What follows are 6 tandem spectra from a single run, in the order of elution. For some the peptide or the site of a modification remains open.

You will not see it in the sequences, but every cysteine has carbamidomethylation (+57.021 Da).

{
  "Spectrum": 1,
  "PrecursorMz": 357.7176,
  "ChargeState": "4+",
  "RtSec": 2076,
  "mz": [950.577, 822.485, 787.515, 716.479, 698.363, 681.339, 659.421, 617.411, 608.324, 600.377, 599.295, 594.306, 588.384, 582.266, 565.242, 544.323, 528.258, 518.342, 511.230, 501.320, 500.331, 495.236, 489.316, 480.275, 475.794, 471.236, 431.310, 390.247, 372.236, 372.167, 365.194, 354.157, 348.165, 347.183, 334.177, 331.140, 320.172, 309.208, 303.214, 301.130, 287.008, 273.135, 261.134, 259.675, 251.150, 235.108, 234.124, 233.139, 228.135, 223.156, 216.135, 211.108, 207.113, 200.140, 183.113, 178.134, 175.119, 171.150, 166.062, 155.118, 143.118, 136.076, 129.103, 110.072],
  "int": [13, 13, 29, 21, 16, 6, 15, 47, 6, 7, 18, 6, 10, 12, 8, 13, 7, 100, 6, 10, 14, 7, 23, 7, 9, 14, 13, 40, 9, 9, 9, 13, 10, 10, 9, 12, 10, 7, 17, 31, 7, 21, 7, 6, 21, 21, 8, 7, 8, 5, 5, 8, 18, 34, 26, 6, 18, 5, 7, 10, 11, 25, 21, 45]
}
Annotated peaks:
  110.072 H immonium
  129.103 y_1-H2O
  136.076 Y immonium
  200.140 a_2
  207.113 internal YA-CO
  211.108 b_2-NH3
  216.135 internal SK
  223.156 internal LH-CO
  228.135 b_2
  235.108 internal YA
  251.150 internal LH
  259.675 y_4²⁺
  273.135 internal HY-CO
  301.130 internal HY
  303.214 y_2
  309.208 y_5²⁺
  334.177 internal YAV
  365.194 internal NLH
  372.167 internal HYA
  372.236 internal SKR
  431.310 y_3
  471.236 internal HYAV
  475.794 y_8²⁺
  500.331 y_4-H2O
  501.320 y_4-NH3
  518.342 y_4
  528.258 internal NLHY
  544.323 y_9²⁺
  617.411 y_5
  716.479 y_6
  787.515 y_7
  950.577 y_8
Best match: LNLHYAVVSKRK - secure
Calculated mass: 1426.8409 Da | Source protein: Glutamine--tRNA ligase (QARS1, P47897) | Neutral mass: 1426.841 Da

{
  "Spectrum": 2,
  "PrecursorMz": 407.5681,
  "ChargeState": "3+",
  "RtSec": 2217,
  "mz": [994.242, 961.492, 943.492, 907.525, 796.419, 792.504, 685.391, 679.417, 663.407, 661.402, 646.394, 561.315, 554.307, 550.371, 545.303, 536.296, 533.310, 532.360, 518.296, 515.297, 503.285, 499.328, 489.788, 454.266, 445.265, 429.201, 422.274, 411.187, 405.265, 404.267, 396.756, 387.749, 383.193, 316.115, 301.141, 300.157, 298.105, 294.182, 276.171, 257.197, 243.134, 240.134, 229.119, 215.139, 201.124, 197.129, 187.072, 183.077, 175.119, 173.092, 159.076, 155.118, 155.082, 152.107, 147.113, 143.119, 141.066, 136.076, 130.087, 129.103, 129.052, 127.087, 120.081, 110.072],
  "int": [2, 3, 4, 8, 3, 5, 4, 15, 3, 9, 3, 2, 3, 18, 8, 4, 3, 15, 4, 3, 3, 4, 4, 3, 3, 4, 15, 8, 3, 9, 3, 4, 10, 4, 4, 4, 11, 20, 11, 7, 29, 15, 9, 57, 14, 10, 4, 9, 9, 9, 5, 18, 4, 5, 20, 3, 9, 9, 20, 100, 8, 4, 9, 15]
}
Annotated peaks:
  120.081 F immonium
  129.103 y_1-H2O
  130.087 y_1-NH3
  147.113 y_1
  159.076 internal AD-CO
  187.072 internal AD
  201.124 internal DL-CO
  215.139 a_2
  229.119 internal DL
  243.134 b_2
  257.197 internal KK
  276.171 y_2-H2O
  294.182 y_2
  298.105 internal EAD-H2O
  300.157 internal ADL
  316.115 internal EAD
  387.749 y_6-H2O²⁺
  396.756 y_6²⁺
  404.267 y_3-H2O
  411.187 b_4-H2O
  422.274 y_3
  429.201 b_4
  445.265 y_7-H2O²⁺
  454.266 y_7²⁺
  489.788 y_8²⁺
  499.328 internal LEKK
  532.360 y_4-H2O
  533.310 internal EKKF
  545.303 y_9-H2O²⁺
  550.371 y_4
  554.307 y_9²⁺
  661.402 y_5-H2O
  679.417 y_5
  792.504 y_6
  907.525 y_7
Best match: LEADLEKKFK - secure
Calculated mass: 1219.6812 Da | Source protein: Glutamine--tRNA ligase (QARS1, P47897) | Neutral mass: 1219.682 Da

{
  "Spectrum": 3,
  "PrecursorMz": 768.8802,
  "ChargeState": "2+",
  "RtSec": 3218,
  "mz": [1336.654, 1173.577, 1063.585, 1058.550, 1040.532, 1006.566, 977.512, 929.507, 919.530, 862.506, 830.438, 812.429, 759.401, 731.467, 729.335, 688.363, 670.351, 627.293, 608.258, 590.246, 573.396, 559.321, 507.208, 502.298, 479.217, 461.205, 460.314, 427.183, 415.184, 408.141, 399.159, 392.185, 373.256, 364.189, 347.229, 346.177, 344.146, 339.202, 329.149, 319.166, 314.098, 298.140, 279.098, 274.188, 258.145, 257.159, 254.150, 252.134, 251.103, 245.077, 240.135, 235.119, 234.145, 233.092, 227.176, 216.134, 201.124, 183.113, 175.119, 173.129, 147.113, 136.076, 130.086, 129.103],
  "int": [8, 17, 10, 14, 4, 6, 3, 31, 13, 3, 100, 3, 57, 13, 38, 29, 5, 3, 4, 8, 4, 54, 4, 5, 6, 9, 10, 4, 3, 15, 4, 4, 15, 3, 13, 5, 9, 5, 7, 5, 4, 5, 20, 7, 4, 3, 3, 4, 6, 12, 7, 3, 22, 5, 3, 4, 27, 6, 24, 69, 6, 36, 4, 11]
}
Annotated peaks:
  136.076 Y immonium
  173.129 a_2
  175.119 y_1
  183.113 b_2-H2O
  201.124 b_2
  245.077 internal DE
  251.103 internal YD-CO
  257.159 y_2-NH3
  274.188 y_2
  279.098 internal YD
  344.146 internal DEV
  346.177 b_3-H2O
  364.189 b_3
  373.256 y_3
  392.185 internal LYD
  408.141 internal YDE
  415.184 internal DEVA
  461.205 b_4-H2O
  479.217 b_4
  502.298 y_4
  507.208 internal YDEV
  559.321 y_5
  590.246 b_5-H2O
  608.258 b_5
  670.351 y_6-H2O
  688.363 y_6
  759.401 y_7
  812.429 y_8-H2O
  830.438 y_8
  929.507 y_9
  1040.532 y_10-H2O
  1058.550 y_10
  1173.577 y_11
Best match: SLYDEVAAQ[+0.9840]GEVVR - secure
Calculated mass: 1535.7468 Da | Source protein: Bifunctional glutamate/proline--tRNA ligase (EPRS1, P07814) | Neutral mass: 1535.746 Da

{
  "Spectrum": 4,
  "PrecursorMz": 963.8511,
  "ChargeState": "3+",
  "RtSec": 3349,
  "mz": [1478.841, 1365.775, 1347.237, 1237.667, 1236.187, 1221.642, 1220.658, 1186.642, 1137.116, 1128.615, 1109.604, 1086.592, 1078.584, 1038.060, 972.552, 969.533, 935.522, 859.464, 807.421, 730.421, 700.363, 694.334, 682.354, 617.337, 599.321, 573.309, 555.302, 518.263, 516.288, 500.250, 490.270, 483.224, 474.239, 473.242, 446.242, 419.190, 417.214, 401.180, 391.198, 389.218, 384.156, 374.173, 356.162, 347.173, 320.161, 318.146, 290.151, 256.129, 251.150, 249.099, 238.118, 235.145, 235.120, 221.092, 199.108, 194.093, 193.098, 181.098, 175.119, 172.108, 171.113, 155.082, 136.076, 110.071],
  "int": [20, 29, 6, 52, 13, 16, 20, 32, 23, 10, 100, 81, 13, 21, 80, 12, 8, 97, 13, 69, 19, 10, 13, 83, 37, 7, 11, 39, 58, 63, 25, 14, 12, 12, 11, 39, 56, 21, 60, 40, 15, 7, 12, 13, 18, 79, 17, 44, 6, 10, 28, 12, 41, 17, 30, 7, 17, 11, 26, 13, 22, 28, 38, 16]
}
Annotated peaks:
  110.071 H immonium
  136.076 Y immonium
  155.082 internal PG
  171.113 a_2
  175.119 y_1
  181.098 b_2-H2O
  193.098 internal GY-CO
  199.108 b_2
  221.092 internal GY
  235.120 internal PH
  238.118 b_3-H2O
  251.150 internal HL
  256.129 b_3
  318.146 internal PGY
  320.161 internal GYV
  391.198 a_4
  401.180 b_4-H2O
  417.214 internal PGYV
  419.190 b_4
  490.270 a_5
  500.250 b_5-H2O
  516.288 y_5
  518.263 b_5
  555.302 y_10²⁺
  599.321 b_6-H2O
  617.337 b_6
  694.334 internal PHTMNL
  700.363 b_7-H2O
  730.421 y_7
  859.464 y_8
  969.533 y_17²⁺
  972.552 y_9
  1038.060 y_18²⁺
  1086.592 y_19²⁺
  1109.604 y_10
  1128.615 b_20-NH3²⁺
  1137.116 b_20²⁺
  1186.642 y_21²⁺
  1220.658 y_11-NH3
  1236.187 y_22²⁺
  1237.667 y_11
  1365.775 y_12
  1478.841 y_13
Best match: TPGYVVTPHTMNLLKQHLEITGGQVR - secure
Calculated mass: 2888.5331 Da | Source protein: Glutamine--tRNA ligase (QARS1, P47897) | Neutral mass: 2888.531 Da

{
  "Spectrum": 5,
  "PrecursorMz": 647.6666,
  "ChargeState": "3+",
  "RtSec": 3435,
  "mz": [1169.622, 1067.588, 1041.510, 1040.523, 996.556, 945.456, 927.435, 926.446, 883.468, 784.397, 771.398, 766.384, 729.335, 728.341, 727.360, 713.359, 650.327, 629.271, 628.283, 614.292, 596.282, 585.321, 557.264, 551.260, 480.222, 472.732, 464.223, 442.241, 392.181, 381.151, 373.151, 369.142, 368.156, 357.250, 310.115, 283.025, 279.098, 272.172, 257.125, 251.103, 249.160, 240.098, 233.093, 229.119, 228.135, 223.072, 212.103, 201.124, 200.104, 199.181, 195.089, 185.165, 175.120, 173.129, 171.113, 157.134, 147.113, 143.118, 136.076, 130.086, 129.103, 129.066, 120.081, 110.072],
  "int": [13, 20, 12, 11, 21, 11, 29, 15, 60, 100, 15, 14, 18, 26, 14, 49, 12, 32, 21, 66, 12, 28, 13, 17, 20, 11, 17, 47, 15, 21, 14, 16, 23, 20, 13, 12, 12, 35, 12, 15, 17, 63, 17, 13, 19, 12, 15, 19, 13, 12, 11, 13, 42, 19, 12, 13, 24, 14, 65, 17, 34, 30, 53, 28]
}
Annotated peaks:
  110.072 H immonium
  120.081 F immonium
  129.103 y_1-H2O
  130.086 y_1-NH3
  143.118 internal VA-CO
  147.113 y_1
  171.113 internal VA
  201.124 internal VQ[+0.9840]-CO
  228.135 internal AVG
  229.119 internal VQ[+0.9840]
  240.098 b_2-NH3
  257.125 b_2
  310.115 internal GDH
  368.156 b_3-NH3
  381.151 internal GDHA
  442.241 y_4
  557.264 y_5
  596.282 y_6-H2O
  614.292 y_6
  628.283 b_5-H2O
  629.271 b_5-NH3
  713.359 y_7
  727.360 b_6-H2O
  728.341 b_6-NH3
  766.384 y_8-H2O
  784.397 y_8
  883.468 y_9
  927.435 b_8-H2O
  996.556 y_10
  1040.523 b_9-H2O
  1041.510 b_9-NH3
  1067.588 y_11
Best match: QQQFNVQ[+0.9840]ALVAVGDHASK - uncertain; alternatively QQQ[+0.9840]FNVQALVAVGDHASK - uncertain; alternatively QQQFN[+0.9840]VQALVAVGDHASK - outside chance
Source protein: Aspartate--tRNA ligase, cytoplasmic (DARS1, P14868) | Neutral mass: 1939.978 Da

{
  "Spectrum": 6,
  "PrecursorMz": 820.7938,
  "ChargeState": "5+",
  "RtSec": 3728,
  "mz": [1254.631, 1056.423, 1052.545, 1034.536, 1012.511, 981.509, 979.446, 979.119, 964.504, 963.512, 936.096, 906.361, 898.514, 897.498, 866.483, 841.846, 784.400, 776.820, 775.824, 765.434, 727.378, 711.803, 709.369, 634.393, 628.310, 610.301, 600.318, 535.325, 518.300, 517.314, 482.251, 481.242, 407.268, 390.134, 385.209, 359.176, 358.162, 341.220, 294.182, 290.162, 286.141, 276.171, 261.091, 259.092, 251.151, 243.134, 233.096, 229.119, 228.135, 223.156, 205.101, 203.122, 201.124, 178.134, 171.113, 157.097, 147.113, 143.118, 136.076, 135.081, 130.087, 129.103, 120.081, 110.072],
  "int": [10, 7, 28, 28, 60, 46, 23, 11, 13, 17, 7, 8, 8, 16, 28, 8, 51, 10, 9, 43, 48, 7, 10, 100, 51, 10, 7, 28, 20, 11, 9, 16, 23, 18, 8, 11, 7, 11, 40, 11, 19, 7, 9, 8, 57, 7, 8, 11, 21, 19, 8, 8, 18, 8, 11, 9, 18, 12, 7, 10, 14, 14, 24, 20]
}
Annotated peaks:
  110.072 H immonium
  120.081 F immonium
  129.103 y_1-H2O
  130.087 y_1-NH3
  136.076 Y immonium
  143.118 internal GL-CO
  147.113 y_1
  157.097 internal VG
  171.113 internal GL
  201.124 internal LD-CO
  205.101 internal TM-CO
  223.156 a_2
  228.135 internal VQ
  229.119 internal LD
  233.096 internal TM
  243.134 internal IE
  251.151 b_2
  259.092 internal EE
  261.091 internal EM
  276.171 y_2-H2O
  286.141 internal GLD
  294.182 y_2
  341.220 internal VQI
  358.162 internal DIE
  359.176 internal MVQ
  385.209 internal VGLD
  390.134 internal MEE
  407.268 y_3
  481.242 b_4
  482.251 y_8-H2O²⁺
  517.314 y_4-H2O
  518.300 y_4-NH3
  535.325 y_4
  600.318 a_5
  610.301 b_5-H2O
  628.310 b_5
  634.393 y_5
  709.369 b_6-H2O
  727.378 b_6
  765.434 y_6
  784.400 b_7
  866.483 y_7
  936.096 b_23³⁺
  981.509 y_8
  1012.511 b_9
  1034.536 y_9-H2O
  1052.545 y_9
  1254.631 b_11
Best match: HLTEFVGLDIEMAFNYHYHEVMEEIADTMVQIFK - secure
Calculated mass: 4098.9206 Da | Source protein: Aspartate--tRNA ligase, cytoplasmic (DARS1, P14868) | Neutral mass: 4098.933 Da

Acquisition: Species: Homo sapiens. Protein cleavage by trypsin. Peptide fragmentation: HCD.